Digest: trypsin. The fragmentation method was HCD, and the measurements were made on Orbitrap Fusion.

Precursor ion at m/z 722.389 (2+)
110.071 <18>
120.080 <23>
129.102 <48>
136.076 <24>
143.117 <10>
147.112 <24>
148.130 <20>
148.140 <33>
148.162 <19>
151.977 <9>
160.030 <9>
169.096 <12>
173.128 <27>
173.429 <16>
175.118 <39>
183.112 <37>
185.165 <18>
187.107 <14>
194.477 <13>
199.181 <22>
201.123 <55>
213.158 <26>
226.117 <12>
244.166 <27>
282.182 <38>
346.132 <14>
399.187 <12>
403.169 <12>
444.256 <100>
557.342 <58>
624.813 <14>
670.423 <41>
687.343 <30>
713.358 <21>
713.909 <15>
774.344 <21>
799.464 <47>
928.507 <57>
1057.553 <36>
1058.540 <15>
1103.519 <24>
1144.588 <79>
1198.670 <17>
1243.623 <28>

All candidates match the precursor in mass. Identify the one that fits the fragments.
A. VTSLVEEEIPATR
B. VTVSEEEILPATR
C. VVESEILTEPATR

B (VTVSEEEILPATR).

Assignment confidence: very high, 99%
What each peak is:
int. PA: 169.096
a2: 173.128
y1: 175.118
b2-H2O: 183.112
int. VS: 187.107
b2: 201.123
b3-H2O: 282.182
y4: 444.256
y5: 557.342
y6: 670.423
b7: 774.344
y7: 799.464
y8: 928.507
y9: 1057.553
y10: 1144.588